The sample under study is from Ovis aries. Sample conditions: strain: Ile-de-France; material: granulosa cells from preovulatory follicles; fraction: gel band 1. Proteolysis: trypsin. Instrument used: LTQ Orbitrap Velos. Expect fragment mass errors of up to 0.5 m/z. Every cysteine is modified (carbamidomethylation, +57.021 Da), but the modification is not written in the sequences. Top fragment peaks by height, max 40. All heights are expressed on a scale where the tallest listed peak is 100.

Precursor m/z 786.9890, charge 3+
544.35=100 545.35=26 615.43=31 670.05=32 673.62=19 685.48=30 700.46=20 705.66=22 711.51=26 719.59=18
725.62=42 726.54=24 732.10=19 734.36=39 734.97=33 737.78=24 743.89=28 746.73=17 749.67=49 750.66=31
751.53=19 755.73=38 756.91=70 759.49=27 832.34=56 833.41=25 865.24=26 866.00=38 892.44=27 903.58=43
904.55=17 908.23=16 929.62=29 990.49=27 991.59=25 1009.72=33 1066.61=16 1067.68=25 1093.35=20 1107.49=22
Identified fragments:
mz,ion
544.35,y5
615.43,y6
832.34,y8
903.58,y9
990.49,y10
734.36,y13^2+
865.24,y15^2+
929.62,y16^2+
1009.72,y17^2+
673.62,y17^3+
1066.61,y18^2+
711.51,y18^3+
749.67,y19^3+
892.44,b7
685.48,b10^2+
759.49,b6-H2O
545.35,y5 M+1
833.41,y8 M+1
904.55,y9 M+1
Shortlist: {"INNCKFDEYFSAGCAPGSQR plus a calcium ion in place of two protons (+37.947 Da), site not determined": 0.90}